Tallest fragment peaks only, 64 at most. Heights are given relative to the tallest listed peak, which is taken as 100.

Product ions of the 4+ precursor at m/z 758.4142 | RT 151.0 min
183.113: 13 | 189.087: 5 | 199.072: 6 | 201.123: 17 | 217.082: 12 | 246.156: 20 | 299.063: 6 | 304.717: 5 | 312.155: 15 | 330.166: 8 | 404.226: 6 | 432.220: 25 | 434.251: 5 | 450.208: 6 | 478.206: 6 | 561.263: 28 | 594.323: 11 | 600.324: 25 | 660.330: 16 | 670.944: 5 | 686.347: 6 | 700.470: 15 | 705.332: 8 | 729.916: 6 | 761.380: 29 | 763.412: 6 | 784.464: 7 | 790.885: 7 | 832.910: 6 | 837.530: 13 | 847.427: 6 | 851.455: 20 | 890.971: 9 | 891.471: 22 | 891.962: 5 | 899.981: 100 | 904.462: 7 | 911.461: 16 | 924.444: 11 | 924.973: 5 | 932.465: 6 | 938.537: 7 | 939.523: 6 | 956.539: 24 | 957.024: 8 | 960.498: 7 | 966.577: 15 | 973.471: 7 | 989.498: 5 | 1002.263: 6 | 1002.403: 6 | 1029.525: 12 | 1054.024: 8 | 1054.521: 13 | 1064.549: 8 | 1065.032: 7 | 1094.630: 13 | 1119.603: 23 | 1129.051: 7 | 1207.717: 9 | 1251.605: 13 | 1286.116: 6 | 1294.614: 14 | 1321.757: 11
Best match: LSNKIEVTAYIPGEGHNLQEHSIVLIR
Confidence in the match: 0.99
PTMs: none | Matched intensity: 47% | Backbone bonds with an ion: 13 of 26 | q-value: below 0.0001 | Order not fixed by the main ion series: L1-S2, N3-V7, T8-A9, G13-G15, S22-R27
Peak identities: b2-H2O 183.113 | b2 201.123 | b8-H2O++ 434.251 | internal PGEGH 478.206 | y16+++ 600.324 | y6 700.470 | y12++ 729.916 | b7 784.464 | y7 837.530 | y15++ 851.455 | y16-H2O++ 890.971 | y16-NH3++ 891.471 | y16++ 899.981 | b9-H2O 938.537 | b9 956.539 | b18-NH3++ 960.498 | y8 966.577 | y9 1094.630 | b10 1119.603 | y10 1207.717 | y11 1321.757
Likely co-fragmented peptide: ISELSDEEAHAIREIIGNEYTVEGEAR (4+), giving y2 246.156 | b3 330.166 | y4 432.220 | y5 561.263 | y6 660.330 | y7 761.380 | y8 924.444

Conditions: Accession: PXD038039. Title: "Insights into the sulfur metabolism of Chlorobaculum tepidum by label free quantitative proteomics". This one is from Chlorobaculum tepidum TLS. Sample conditions: material: whole cell lysate; time: 40 hours post incubation. The protease used was trypsin. The peptide ions were fragmented by HCD.